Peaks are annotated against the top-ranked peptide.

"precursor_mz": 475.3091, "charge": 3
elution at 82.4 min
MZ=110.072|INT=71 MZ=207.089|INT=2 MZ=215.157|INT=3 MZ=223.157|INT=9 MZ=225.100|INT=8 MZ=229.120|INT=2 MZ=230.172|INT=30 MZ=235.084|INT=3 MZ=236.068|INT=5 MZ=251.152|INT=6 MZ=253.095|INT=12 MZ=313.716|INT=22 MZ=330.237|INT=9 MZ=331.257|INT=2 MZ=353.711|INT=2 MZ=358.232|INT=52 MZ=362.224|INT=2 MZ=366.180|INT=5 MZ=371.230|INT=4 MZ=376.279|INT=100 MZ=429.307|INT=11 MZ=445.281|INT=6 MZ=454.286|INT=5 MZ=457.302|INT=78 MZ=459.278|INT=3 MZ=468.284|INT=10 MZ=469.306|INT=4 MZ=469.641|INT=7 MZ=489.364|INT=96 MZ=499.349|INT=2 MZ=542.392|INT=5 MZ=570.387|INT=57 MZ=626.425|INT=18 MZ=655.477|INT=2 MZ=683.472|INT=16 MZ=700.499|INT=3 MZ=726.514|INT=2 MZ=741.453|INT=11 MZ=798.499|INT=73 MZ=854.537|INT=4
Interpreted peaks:
  376.279 y1 +K(tmt)
  489.364 y2 +L
  626.425 y3 +H
  313.716 y3(2+)
  741.453 y4 +D
  371.230 y4(2+)
  854.537 y5 +L
  358.232 b1 +(tmt)-Q
  457.302 b2 +V
  570.387 b3 +L
  683.472 b4 +L
  798.499 b5 +D
  468.284 b6(2+) +H
  362.224 y4-H2O(2+)
  459.278 b6-H2O(2+)
  330.237 a1
  429.307 a2
  542.392 a3
  655.477 a4
  469.306 p-H2O(3+)
  223.157 internal HL-CO
  225.100 internal DH-CO
  229.120 internal LD
  251.152 internal HL
  253.095 internal DH
  366.180 internal LDH
  110.072 imm H
  230.172 tag ion
  469.641 p-H2O(3+) M+1
Interpretation: (tmt)-QVLLDHLK(tmt)
Est. probability: 0.99
Alternative assignments: n/a
Molecular formula: C60[13C]8H116N14[15N]2O16
Calculated mass: 1422.8964 Da
Error: +6.3 ppm
From protein: DegV family protein (Dhaf_2816, B8FXC1)
Measured neutral mass: 1422.905 Da

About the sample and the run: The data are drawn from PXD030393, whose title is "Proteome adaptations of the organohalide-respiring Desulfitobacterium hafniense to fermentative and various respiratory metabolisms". Sample from Desulfitobacterium hafniense DCB-2. Conditions of this sample: strain: DCB-2; material: cells; extract: OFF-Gel peptide fraction; fraction: 09. Digestion: trypsin. MS2 spectra: HCD, acquired on Orbitrap Fusion Lumos.